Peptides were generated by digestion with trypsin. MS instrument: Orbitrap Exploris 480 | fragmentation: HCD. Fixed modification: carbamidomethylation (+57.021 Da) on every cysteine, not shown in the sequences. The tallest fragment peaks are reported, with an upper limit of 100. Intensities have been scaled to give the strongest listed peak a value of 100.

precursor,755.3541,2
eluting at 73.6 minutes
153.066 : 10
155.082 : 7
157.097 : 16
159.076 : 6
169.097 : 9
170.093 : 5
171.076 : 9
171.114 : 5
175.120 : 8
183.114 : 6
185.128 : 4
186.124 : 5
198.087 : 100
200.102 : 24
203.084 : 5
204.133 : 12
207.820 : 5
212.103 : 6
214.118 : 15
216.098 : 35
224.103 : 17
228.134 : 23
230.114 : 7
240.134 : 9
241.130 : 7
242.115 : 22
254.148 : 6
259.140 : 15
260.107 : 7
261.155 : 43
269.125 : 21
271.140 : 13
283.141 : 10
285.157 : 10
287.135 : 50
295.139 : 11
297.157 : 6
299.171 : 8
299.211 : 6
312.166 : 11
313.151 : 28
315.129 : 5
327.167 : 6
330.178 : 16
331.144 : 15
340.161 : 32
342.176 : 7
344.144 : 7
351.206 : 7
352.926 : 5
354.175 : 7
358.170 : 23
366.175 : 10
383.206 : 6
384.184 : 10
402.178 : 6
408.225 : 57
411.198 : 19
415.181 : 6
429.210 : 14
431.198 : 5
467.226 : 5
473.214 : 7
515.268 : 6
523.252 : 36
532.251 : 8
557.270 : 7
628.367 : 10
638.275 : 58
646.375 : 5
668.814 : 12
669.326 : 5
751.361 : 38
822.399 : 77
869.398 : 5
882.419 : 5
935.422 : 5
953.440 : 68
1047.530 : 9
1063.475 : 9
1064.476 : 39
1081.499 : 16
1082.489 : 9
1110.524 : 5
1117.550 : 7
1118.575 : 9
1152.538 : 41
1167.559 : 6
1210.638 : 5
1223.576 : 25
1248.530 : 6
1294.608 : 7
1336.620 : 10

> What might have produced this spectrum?
GSAAAAQMAIDDFGGK (firm, 99%)

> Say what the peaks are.
204.133 is y2 | 261.155 is y3 | 408.225 is y4 | 523.252 is y5 | 638.275 is y6 | 751.361 is y7 | 822.399 is y8 | 953.440 is y9 | 1081.499 is y10 | 1152.538 is y11 | 1223.576 is y12 | 1294.608 is y13 | 216.098 is b3 | 287.135 is b4 | 358.170 is b5 | 429.210 is b6 | 557.270 is b7 | 186.124 is y2-H2O | 935.422 is y9-H2O | 1064.476 is y10-NH3 | 532.251 is y10-H2O++ | 198.087 is b3-H2O | 269.125 is b4-H2O | 340.161 is b5-H2O | 411.198 is b6-H2O | 259.140 is a4 | 330.178 is a5 | 159.076 is internal-SA | 185.128 is internal-AI | 200.102 is internal-AQ | 203.084 is internal-MA | 212.103 is internal-SAA-H2O | 214.118 is internal-AAA | 230.114 is internal-SAA | 260.107 is internal-QM | 271.140 is internal-AAQ | 285.157 is internal-AAAA | 331.144 is internal-AQM | 342.176 is internal-AAAQ | 344.144 is internal-IDD | 402.178 is internal-AAQM | 415.181 is internal-AIDD | 431.198 is internal-MAID

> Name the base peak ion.
The annotation at m/z 198.087 is b3-H2O, which stands for the first 3 residues (GSA), charge 1+ after loss of water.

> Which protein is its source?
ABC-type transporter, periplasmic component possible urea/short-chain amide ABC transporter up with Au (Rmet_1640, Q1LMV3), residues 57 to 72.